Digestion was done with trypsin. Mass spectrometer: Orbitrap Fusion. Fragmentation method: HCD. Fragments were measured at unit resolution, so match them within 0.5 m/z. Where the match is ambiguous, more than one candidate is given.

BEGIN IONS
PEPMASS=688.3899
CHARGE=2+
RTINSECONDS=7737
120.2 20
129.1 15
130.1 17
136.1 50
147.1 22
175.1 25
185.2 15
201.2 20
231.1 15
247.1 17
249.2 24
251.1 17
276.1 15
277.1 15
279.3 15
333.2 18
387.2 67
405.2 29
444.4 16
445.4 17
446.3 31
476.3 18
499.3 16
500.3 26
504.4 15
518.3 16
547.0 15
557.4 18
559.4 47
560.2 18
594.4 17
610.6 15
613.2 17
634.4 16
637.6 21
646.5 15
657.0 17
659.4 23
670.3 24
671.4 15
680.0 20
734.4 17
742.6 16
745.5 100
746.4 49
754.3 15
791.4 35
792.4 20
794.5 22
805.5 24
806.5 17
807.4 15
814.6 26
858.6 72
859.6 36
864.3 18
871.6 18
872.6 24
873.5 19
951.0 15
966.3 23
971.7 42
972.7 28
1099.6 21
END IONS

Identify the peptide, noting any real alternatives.
EFQLLWLLASR (99%)

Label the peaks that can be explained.
y1 175.1
y3 333.2
y4 446.3
y5 559.4
y6 745.5
y7 858.6
y8 971.7
y9 1099.6
b3 405.2
b4 518.3
b3-H2O 387.2
b4-H2O 500.3
a2 249.2
imm. F 120.2
y6 isotope 746.4
y7 isotope 859.6
y8 isotope 972.7

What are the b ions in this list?
b3 and b4.